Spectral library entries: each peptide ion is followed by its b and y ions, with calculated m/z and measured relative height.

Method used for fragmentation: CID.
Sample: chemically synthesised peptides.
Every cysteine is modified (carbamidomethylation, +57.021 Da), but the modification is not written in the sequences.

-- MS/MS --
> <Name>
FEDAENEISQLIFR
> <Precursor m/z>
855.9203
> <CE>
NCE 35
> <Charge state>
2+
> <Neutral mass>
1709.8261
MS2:
277.118 [0.025] (b2),
322.187 [0.305] (y2),
392.145 [0.067] (b3),
435.271 [0.257] (y3),
463.182 [0.057] (b4),
503.290 [0.023] (y8²⁺),
548.355 [0.274] (y4),
560.311 [0.019] (y9²⁺),
592.225 [0.089] (b5),
660.351 [0.027] (y11²⁺),
676.414 [0.205] (y5),
706.268 [0.062] (b6),
717.865 [0.042] (y12²⁺),
763.446 [1.000] (y6),
782.386 [0.045] (y13²⁺),
835.310 [0.150] (b7),
876.530 [0.437] (y7),
948.395 [0.255] (b8),
1005.573 [0.222] (y8),
1035.427 [0.065] (b9),
1119.616 [0.411] (y9),
1163.485 [0.129] (b10),
1248.658 [0.182] (y10),
1276.569 [0.212] (b11),
1319.695 [0.099] (y11),
1389.653 [0.319] (b12),
1434.722 [0.109] (y12),
1536.722 [0.146] (b13),
1563.765 [0.003] (y13)

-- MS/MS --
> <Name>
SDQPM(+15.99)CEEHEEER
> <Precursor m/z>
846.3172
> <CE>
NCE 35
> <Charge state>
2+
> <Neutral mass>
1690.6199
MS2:
304.162 [0.060] (y2),
331.125 [0.005] (b3),
428.178 [0.004] (b4),
433.204 [0.048] (y3),
479.199 [0.002] (y7²⁺),
562.247 [0.067] (y4),
565.698 [0.004] (b9²⁺),
575.213 [0.018] (b5),
632.732 [0.007] (y9²⁺),
681.258 [1.000] (y10²⁺),
699.306 [0.168] (y5),
735.244 [0.004] (b6),
745.288 [0.263] (y11²⁺),
759.261 [0.008] (b12²⁺),
802.801 [0.037] (y12²⁺),
828.348 [0.193] (y6),
864.286 [0.013] (b7),
957.391 [0.054] (y7),
993.329 [0.040] (b8),
1117.422 [0.102] (y8),
1130.388 [0.038] (b9),
1259.430 [0.038] (b10),
1264.457 [0.011] (y9),
1361.510 [0.114] (y10),
1388.473 [0.082] (b11),
1517.516 [0.014] (b12)

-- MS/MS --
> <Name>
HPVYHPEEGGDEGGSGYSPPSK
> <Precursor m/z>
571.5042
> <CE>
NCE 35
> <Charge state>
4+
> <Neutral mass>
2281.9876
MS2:
212.108 [0.004] (b5³⁺),
214.629 [0.026] (y4²⁺),
234.145 [0.014] (y2),
235.119 [0.029] (b2),
244.459 [0.005] (b6³⁺),
249.129 [0.027] (b4²⁺),
258.145 [0.047] (y5²⁺),
317.658 [0.005] (b5²⁺),
331.198 [0.065] (y3),
334.187 [0.004] (b3),
339.676 [0.038] (y6²⁺),
349.495 [0.003] (b9³⁺),
366.185 [0.001] (b6²⁺),
368.187 [0.053] (y7²⁺),
368.502 [0.053] (b10³⁺),
411.703 [0.179] (y8²⁺),
428.250 [0.602] (y4),
440.214 [0.062] (y9²⁺),
449.858 [0.053] (b12³⁺),
468.725 [0.196] (y10²⁺),
468.865 [0.196] (b13³⁺),
487.872 [0.233] (b14³⁺),
495.227 [0.030] (b8²⁺),
497.251 [0.041] (b4),
515.282 [1.000] (y5),
516.883 [0.506] (b15³⁺),
533.246 [0.098] (y11²⁺),
535.890 [0.226] (b16³⁺),
590.245 [0.329] (b17³⁺),
590.759 [0.181] (y12²⁺),
596.255 [0.002] (y18³⁺),
609.762 [0.382] (b11²⁺),
619.255 [0.781] (b18³⁺),
619.270 [0.781] (y13²⁺),
634.310 [0.099] (b5),
650.610 [0.013] (y19³⁺),
674.284 [0.312] (b12²⁺),
678.346 [0.413] (y6),
683.633 [0.016] (y20³⁺),
683.957 [0.016] (b20³⁺),
702.794 [0.239] (b13²⁺),
712.302 [0.021] (y15²⁺),
712.968 [0.012] (b21³⁺),
731.305 [0.560] (b14²⁺),
731.362 [0.560] (b6),
735.367 [0.358] (y7),
774.821 [0.249] (b15²⁺),
803.332 [0.611] (b16²⁺),
822.399 [0.045] (y8),
825.350 [0.006] (y17²⁺),
860.405 [0.005] (b7),
879.421 [0.014] (y9),
884.864 [0.083] (b17²⁺),
928.380 [0.034] (b18²⁺),
936.442 [0.003] (y10),
975.411 [0.002] (y19²⁺),
1024.945 [0.002] (y20²⁺),
1025.432 [0.002] (b20²⁺),
1218.517 [0.002] (b11)

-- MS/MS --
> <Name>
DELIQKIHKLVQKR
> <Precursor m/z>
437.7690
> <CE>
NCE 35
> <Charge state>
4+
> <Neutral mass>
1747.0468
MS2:
144.429 [0.001] (y3³⁺),
152.111 [0.002] (y2²⁺),
175.119 [0.130] (y1),
177.452 [0.002] (y4³⁺),
215.147 [0.018] (y5³⁺),
216.140 [0.021] (y3²⁺),
245.077 [1.000] (b2),
265.674 [0.009] (y4²⁺),
303.531 [0.148] (y7³⁺),
322.216 [0.075] (y5²⁺),
326.519 [0.010] (b8³⁺),
341.226 [0.123] (y8³⁺),
358.161 [0.291] (b3),
364.203 [0.032] (b6²⁺),
369.217 [0.015] (b9³⁺),
383.924 [0.099] (y9³⁺),
426.610 [0.253] (y10³⁺),
431.272 [0.045] (y3),
439.934 [0.007] (b11³⁺),
471.245 [0.079] (b4),
482.621 [0.044] (b12³⁺),
489.274 [0.056] (b8²⁺),
511.335 [0.312] (y8²⁺),
530.341 [0.159] (y4),
545.014 [0.344] (y13³⁺),
553.322 [0.025] (b9²⁺),
575.383 [0.317] (y9²⁺),
599.304 [0.041] (b5),
609.864 [0.056] (b10²⁺),
639.412 [0.723] (y10²⁺),
643.425 [0.201] (y5),
659.398 [0.028] (b11²⁺),
695.954 [0.098] (y11²⁺),
723.427 [0.021] (b12²⁺),
727.398 [0.035] (b6),
752.496 [0.011] (y12²⁺),
771.520 [0.032] (y6),
840.483 [0.011] (b7),
908.579 [0.006] (y7),
977.541 [0.002] (b8),
1021.663 [0.001] (y8),
1105.636 [0.001] (b9)

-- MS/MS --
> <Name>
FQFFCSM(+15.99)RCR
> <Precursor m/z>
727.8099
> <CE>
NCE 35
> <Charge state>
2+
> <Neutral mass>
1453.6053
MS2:
276.134 [1.000] (b2),
335.150 [0.408] (y2),
363.163 [0.013] (y5²⁺),
423.203 [0.638] (b3),
443.178 [0.072] (y6²⁺),
491.251 [0.155] (y3),
516.712 [0.168] (y7²⁺),
560.739 [0.062] (b8²⁺),
570.271 [0.271] (b4),
590.246 [0.233] (y8²⁺),
638.286 [0.230] (y4),
640.754 [0.057] (b9²⁺),
654.276 [0.281] (y9²⁺),
730.302 [0.050] (b5),
817.334 [0.037] (b6),
885.349 [0.046] (y6),
964.369 [0.029] (b7),
1032.417 [0.031] (y7),
1120.470 [0.303] (b8),
1179.486 [0.039] (y8),
1280.501 [0.288] (b9)

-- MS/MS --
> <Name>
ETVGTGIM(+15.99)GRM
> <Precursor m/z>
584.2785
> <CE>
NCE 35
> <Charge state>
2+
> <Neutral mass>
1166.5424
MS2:
231.098 [0.044] (b2),
306.159 [0.046] (y2),
312.154 [0.168] (y5²⁺),
330.166 [0.058] (b3),
340.665 [0.032] (y6²⁺),
363.181 [0.399] (y3),
387.187 [0.040] (b4),
391.188 [0.081] (y7²⁺),
419.699 [0.206] (y8²⁺),
469.233 [0.529] (y9²⁺),
488.235 [0.090] (b5),
510.216 [0.915] (y4),
519.757 [0.100] (y10²⁺),
545.257 [0.038] (b6),
623.300 [0.172] (y5),
658.341 [0.055] (b7),
680.322 [1.000] (y6),
781.370 [0.241] (y7),
805.376 [0.039] (b8),
838.391 [0.646] (y8),
862.398 [0.006] (b9),
937.459 [0.133] (y9),
1018.499 [0.019] (b10),
1038.507 [0.004] (y10)

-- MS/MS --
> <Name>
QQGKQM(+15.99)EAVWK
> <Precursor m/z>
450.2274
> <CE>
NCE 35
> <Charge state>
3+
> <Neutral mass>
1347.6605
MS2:
147.113 [0.046] (y1),
167.100 [0.021] (y2²⁺),
216.634 [0.007] (y3²⁺),
252.152 [0.014] (y4²⁺),
257.124 [0.028] (b2),
314.146 [0.027] (b3),
316.674 [0.009] (y5²⁺),
333.192 [0.131] (y2),
359.171 [0.018] (b6²⁺),
390.191 [0.105] (y6²⁺),
423.692 [0.619] (b7²⁺),
432.261 [0.346] (y3),
442.241 [0.162] (b4),
454.221 [0.352] (y7²⁺),
459.211 [0.044] (b8²⁺),
503.298 [0.201] (y4),
518.268 [0.195] (y8²⁺),
546.779 [1.000] (y9²⁺),
570.299 [0.010] (b5),
601.785 [0.055] (b10²⁺),
610.808 [0.042] (y10²⁺),
632.340 [0.136] (y5),
779.376 [0.020] (y6),
1016.483 [0.002] (b9)

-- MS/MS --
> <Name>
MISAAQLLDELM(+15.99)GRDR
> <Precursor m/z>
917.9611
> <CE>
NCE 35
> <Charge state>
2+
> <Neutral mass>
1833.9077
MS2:
290.146 [0.014] (y2),
332.164 [0.028] (b3),
403.201 [0.029] (b4),
446.247 [0.080] (y3),
474.238 [0.103] (b5),
503.268 [0.070] (y4),
504.232 [0.033] (y8²⁺),
602.297 [0.148] (b6),
617.316 [0.077] (y10²⁺),
650.304 [0.043] (y5),
681.346 [0.130] (y11²⁺),
715.381 [0.289] (b7),
752.383 [0.105] (y13²⁺),
763.388 [0.107] (y6),
773.392 [0.130] (b14²⁺),
828.465 [0.842] (b8),
830.905 [0.133] (b15²⁺),
852.441 [0.153] (y15²⁺),
892.431 [1.000] (y7),
943.492 [0.488] (b9),
1007.457 [0.136] (y8),
1072.534 [0.090] (b10),
1120.542 [0.037] (y9),
1185.618 [0.053] (b11),
1332.654 [0.034] (b12),
1361.684 [0.010] (y11),
1389.675 [0.078] (b13),
1432.721 [0.041] (y12),
1503.758 [0.016] (y13),
1545.776 [0.082] (b14),
1590.790 [0.012] (y14),
1660.803 [0.265] (b15)

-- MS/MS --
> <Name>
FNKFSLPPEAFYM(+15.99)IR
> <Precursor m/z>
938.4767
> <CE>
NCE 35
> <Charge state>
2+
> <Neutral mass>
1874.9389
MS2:
262.119 [0.001] (b2),
288.203 [0.001] (y2),
390.214 [0.018] (b3),
435.238 [0.005] (y3),
466.255 [0.001] (b8²⁺),
537.282 [0.046] (b4),
566.295 [0.001] (b10²⁺),
570.281 [0.006] (y9²⁺),
598.302 [0.008] (y4),
624.314 [0.031] (b5),
626.823 [0.001] (y10²⁺),
639.830 [0.001] (b11²⁺),
670.339 [0.002] (y11²⁺),
721.361 [0.017] (b12²⁺),
737.398 [0.408] (b6),
743.874 [0.002] (y12²⁺),
745.370 [0.015] (y5),
794.879 [0.002] (b13²⁺),
807.921 [0.076] (y13²⁺),
816.407 [0.032] (y6),
834.451 [0.016] (b7),
851.421 [0.002] (b14²⁺),
864.943 [0.006] (y14²⁺),
931.504 [0.002] (b8),
945.450 [0.004] (y7),
1042.503 [0.042] (y8),
1060.546 [0.014] (b9),
1131.583 [0.010] (b10),
1139.555 [1.000] (y9),
1252.639 [0.060] (y10),
1278.652 [0.009] (b11),
1339.672 [0.088] (y11),
1441.715 [0.004] (b12),
1486.740 [0.064] (y12),
1588.750 [0.004] (b13),
1614.835 [0.002] (y13),
1701.834 [0.008] (b14),
1728.878 [0.001] (y14)

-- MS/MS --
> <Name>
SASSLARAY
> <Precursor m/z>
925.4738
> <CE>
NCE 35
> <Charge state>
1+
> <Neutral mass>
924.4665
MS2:
333.140 [0.013] (b4),
409.219 [0.043] (y3),
446.225 [0.079] (b5),
480.257 [0.058] (y4),
517.262 [0.065] (b6),
593.341 [0.074] (y5),
673.363 [1.000] (b7),
680.373 [0.106] (y6),
744.400 [0.355] (b8),
767.405 [0.090] (y7),
838.442 [0.024] (y8)

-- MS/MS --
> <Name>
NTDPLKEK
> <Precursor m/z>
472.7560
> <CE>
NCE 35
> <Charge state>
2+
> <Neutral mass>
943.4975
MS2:
147.113 [0.038] (y1),
216.098 [0.193] (b2),
259.171 [0.011] (y4²⁺),
276.155 [0.056] (y2),
307.697 [0.082] (y5²⁺),
331.125 [0.297] (b3),
335.182 [0.005] (b6²⁺),
365.211 [0.032] (y6²⁺),
399.703 [0.034] (b7²⁺),
404.250 [0.048] (y3),
415.735 [0.240] (y7²⁺),
428.178 [0.060] (b4),
517.334 [0.015] (y4),
541.262 [0.025] (b5),
614.387 [1.000] (y5),
669.357 [0.023] (b6),
729.414 [0.305] (y6),
798.399 [0.094] (b7),
830.462 [0.027] (y7)

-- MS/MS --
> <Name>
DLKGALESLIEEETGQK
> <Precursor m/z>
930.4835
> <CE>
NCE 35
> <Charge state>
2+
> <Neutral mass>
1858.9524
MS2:
275.171 [0.004] (y2),
332.193 [0.035] (y3),
357.213 [0.017] (b3),
414.235 [0.036] (b4),
433.241 [0.108] (y4),
464.261 [0.007] (b9²⁺),
467.230 [0.021] (y8²⁺),
485.272 [0.105] (b5),
520.803 [0.002] (b10²⁺),
523.772 [0.003] (y9²⁺),
562.283 [0.101] (y5),
567.288 [0.004] (y10²⁺),
585.324 [0.003] (b11²⁺),
598.356 [0.159] (b6),
649.846 [0.008] (b12²⁺),
688.351 [0.003] (y12²⁺),
691.326 [0.245] (y6),
727.398 [0.195] (b7),
752.380 [0.013] (y14²⁺),
793.401 [0.011] (b15²⁺),
814.430 [0.070] (b8),
816.428 [0.575] (y15²⁺),
820.368 [0.436] (y7),
857.431 [0.038] (b16²⁺),
872.970 [1.000] (y16²⁺),
927.515 [0.001] (b9),
933.452 [0.036] (y8),
1040.599 [0.241] (b10),
1046.536 [0.237] (y9),
1133.568 [0.675] (y10),
1169.641 [0.166] (b11),
1262.611 [0.579] (y11),
1298.684 [0.090] (b12),
1375.695 [0.431] (y12),
1427.726 [0.126] (b13),
1446.732 [0.152] (y13),
1503.754 [0.703] (y14),
1528.774 [0.060] (b14),
1585.796 [0.024] (b15),
1631.849 [0.011] (y15),
1713.854 [0.055] (b16)

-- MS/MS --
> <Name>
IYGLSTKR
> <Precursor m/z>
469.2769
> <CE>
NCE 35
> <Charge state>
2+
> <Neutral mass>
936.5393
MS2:
175.119 [0.034] (y1),
246.150 [0.008] (y4²⁺),
277.155 [0.132] (b2),
302.692 [0.005] (y5²⁺),
303.214 [0.010] (y2),
331.203 [0.286] (y6²⁺),
334.176 [0.112] (b3),
382.221 [0.001] (b7²⁺),
404.262 [0.046] (y3),
412.735 [0.474] (y7²⁺),
447.260 [0.042] (b4),
491.294 [0.238] (y4),
534.292 [0.003] (b5),
604.378 [0.065] (y5),
635.340 [0.004] (b6),
661.399 [1.000] (y6),
763.435 [0.015] (b7),
824.462 [0.112] (y7)